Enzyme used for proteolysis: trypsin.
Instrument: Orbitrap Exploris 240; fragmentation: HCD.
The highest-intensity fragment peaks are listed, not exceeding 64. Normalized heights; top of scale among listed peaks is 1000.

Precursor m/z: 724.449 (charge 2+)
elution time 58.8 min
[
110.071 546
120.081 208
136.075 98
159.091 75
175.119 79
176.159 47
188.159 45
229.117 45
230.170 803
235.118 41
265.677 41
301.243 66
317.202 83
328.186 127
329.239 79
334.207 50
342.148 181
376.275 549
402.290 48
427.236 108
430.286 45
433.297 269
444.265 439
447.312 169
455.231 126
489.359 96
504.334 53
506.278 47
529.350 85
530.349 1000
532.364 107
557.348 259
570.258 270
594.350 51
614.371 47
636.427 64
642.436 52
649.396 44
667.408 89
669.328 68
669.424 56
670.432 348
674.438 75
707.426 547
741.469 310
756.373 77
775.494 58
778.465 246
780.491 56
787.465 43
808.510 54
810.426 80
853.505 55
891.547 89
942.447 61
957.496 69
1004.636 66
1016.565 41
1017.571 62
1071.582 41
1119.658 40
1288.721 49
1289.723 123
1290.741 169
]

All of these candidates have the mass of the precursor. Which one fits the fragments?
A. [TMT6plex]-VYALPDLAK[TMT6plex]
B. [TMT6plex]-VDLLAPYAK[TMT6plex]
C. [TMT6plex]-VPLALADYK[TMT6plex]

B, which is [TMT6plex]-VDLLAPYAK[TMT6plex]. Series b and y, matched ions: 4 for A, 12 for B and 3 for C.

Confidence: high, 99%
Identified fragments:
immonium Y 136.075
whole tag 230.170
a1 301.243
b1 329.239
y1 376.275
y2-NH3 430.286
b2 444.265
y2 447.312
a3 529.350
b3 557.348
a4 642.436
b4 670.432
y4 707.426
b5 741.469
y5 778.465
y6 891.547
y7 1004.636
y8 1119.658